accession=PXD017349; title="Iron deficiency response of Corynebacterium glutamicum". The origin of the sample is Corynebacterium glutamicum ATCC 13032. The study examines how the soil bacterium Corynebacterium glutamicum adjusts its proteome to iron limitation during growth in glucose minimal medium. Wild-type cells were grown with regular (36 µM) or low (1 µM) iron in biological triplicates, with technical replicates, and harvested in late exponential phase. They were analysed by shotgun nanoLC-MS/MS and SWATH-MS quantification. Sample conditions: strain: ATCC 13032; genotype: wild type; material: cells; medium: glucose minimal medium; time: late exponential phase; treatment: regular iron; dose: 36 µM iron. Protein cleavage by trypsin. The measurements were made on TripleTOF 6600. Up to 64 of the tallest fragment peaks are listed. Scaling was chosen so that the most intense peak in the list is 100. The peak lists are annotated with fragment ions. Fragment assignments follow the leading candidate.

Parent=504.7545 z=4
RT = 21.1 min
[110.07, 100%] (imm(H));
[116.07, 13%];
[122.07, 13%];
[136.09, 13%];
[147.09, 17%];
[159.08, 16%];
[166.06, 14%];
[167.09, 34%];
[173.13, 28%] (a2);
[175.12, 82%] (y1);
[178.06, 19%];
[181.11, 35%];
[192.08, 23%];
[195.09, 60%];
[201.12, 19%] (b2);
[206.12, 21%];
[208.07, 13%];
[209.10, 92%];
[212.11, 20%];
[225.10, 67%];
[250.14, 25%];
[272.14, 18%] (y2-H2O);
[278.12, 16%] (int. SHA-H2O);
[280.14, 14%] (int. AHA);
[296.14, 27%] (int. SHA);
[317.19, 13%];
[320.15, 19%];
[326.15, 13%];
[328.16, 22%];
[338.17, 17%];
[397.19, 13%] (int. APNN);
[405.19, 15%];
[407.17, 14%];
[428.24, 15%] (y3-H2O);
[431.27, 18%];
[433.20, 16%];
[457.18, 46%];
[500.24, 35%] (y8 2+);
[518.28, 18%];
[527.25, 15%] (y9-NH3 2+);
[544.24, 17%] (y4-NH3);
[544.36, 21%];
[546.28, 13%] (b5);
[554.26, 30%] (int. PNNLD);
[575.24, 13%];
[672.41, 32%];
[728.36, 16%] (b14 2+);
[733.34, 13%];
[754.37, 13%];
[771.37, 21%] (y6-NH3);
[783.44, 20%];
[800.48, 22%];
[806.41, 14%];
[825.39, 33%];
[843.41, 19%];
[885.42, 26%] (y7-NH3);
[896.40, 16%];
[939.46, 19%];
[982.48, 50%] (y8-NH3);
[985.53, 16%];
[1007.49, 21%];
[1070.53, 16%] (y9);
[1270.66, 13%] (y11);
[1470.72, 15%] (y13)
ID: ISHAHAESLAPNNLDRDR [fairly high, 90%]
Formula: C83H134N30O29; Precursor mass error: -2.2 ppm; Backbone bonds with an ion: 7 of 17; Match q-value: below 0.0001; Source protein: Predicted nucleoside-diphosphate sugar epimerases (Cgl0347, Q8NTG0); Protein positions: 571-588; Neutral mass: 2014.989 Da
Probably co-isolated: GHFDPSNDAASDQQLQKR (4+), giving b2 195.09, y3 431.27, b4 457.18, y4 544.36, y5 672.41, y6 800.48